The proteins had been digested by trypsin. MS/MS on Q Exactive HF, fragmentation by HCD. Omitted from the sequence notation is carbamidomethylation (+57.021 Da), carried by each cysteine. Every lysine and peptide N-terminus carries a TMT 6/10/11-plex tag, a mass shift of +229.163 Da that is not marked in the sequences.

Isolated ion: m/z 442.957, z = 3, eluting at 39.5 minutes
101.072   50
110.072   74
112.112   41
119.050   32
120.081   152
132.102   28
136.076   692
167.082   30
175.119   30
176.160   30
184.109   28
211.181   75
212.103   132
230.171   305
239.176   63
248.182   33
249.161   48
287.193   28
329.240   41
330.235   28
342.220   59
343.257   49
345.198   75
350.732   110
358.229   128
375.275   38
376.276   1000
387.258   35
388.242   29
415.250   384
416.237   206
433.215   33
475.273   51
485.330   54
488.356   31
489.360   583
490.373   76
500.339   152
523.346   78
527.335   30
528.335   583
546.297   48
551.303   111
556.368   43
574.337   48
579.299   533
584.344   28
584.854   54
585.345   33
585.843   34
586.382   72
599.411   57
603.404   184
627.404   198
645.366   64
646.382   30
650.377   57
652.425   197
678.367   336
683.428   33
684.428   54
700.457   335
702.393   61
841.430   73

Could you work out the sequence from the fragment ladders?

The precursor at m/z 442.957, charge 3+, has a neutral mass of 1325.849 Da.

From a start of water plus a proton (19.018), the y ions read from the C-terminal end:
y1 376.276: +357.258 = K(+229.16)
y2 489.360: +113.084 = L/I
y3 603.404: +114.044 = N
y4 700.457: +97.053 = P
Gap from the last y ion to MH+: 626.40 = an unassigned stretch

The b ladder begins at 1.007 (a proton) and is read from the N-terminus:
b1 287.193: +286.186 = G with the terminal +229.16
b2 415.250: +128.057 = Q
b3 528.335: +113.085 = L/I
b4 627.404: +99.069 = V

Peptide: GQLVPNLK | calculated mass: 1325.844 Da. The ladders do not distinguish L from I.

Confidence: 99%
Peak labels:
| m/z | ion |
|---|---|
| 101.072 | immonium Q |
| 184.109 | int. PN-CO |
| 212.103 | int. PN |
| 230.171 | intact tag |
| 287.193 | b1 |
| 342.220 | y4-NH3²⁺ |
| 350.732 | y4²⁺ |
| 376.276 | y1 |
| 387.258 | a2 |
| 415.250 | b2 |
| 489.360 | y2 |
| 500.339 | a3 |
| 528.335 | b3 |
| 586.382 | y3-NH3 |
| 599.411 | a4 |
| 603.404 | y3 |
| 627.404 | b4 |
| 683.428 | y4-NH3 |
| 700.457 | y4 |